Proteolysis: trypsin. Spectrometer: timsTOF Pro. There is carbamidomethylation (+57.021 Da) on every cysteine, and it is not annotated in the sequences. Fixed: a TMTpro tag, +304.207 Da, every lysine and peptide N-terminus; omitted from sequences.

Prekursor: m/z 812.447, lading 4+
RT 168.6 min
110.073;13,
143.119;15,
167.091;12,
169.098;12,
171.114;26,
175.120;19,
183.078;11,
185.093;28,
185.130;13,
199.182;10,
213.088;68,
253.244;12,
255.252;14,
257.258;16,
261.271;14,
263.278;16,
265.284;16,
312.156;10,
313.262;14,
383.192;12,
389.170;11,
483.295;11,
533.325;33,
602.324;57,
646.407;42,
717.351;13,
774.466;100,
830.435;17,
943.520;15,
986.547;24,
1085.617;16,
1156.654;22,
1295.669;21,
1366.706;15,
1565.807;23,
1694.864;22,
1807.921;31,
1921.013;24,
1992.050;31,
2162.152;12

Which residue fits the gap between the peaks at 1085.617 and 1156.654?
Between the peaks lies a gap of 71.037, matching alanine (A), for which the residue mass is 71.037.

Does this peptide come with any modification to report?
No, none.

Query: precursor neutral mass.
Neutral mass: 3245.759 Da; formula: (m/z − 1.00728) × 4.

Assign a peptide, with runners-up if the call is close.
DLLQPDVAVALLEAQAGTGHIIDPATSAR - 99%

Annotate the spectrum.
y1 = 175.120, y6 = 602.324, y7 = 717.351, y8 = 830.435, y9 = 943.520, y13 = 1295.669, y14 = 1366.706, y16 = 1565.807, y18 = 1807.921, y19 = 1921.013, y20 = 1992.050, y22 = 2162.152, b2 = 533.325, b3 = 646.407, b4 = 774.466, b6 = 986.547, b7 = 1085.617, b8 = 1156.654, internal VA-CO = 143.119, internal PA = 169.098, internal VA = 171.114, internal PD-CO = 185.093, internal AL = 185.130, internal PD = 213.088, internal PDV = 312.156, internal PDVA = 383.192, immonium H = 110.073